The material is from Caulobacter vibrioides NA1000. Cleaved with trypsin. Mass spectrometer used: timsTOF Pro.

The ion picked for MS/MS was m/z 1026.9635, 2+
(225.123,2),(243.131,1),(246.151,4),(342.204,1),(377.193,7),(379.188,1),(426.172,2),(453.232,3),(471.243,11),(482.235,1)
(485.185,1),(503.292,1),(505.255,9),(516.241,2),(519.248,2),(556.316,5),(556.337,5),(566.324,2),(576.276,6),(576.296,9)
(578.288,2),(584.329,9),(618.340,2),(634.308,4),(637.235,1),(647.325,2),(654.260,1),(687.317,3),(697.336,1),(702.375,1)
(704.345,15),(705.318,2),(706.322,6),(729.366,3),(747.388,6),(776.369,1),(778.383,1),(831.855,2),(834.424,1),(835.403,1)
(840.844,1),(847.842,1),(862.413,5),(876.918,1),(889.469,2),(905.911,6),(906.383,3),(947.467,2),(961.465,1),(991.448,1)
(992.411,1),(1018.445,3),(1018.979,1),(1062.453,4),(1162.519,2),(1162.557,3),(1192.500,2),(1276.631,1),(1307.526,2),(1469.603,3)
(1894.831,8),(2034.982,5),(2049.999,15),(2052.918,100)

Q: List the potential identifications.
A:
1. ELLDLYDENDEGAAQMAR (0.99)

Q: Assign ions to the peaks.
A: {"y2": 246.15, "y3": 377.19, "y4": 505.26, "y5": 576.30, "y6": 647.33, "y7": 704.35, "y10": 1062.45, "y13": 1469.60, "y16++": 905.91, "b2": 243.13, "b4": 471.24, "b5": 584.33, "b6": 747.39, "b7": 862.41, "b8": 991.45, "y7-NH3": 687.32, "y15-NH3++": 840.84, "b2-H2O": 225.12, "b4-H2O": 453.23, "b5-H2O": 566.32, "b6-H2O": 729.37, "a7": 834.42, "p-NH3++": 1018.45}

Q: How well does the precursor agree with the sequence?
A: Expected m/z 1026.9626; deviation +0.9 ppm.

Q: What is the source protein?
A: MerR-family transcriptional regulator (CCNA_00079, A0A0H3C4F7), residues 73 to 90.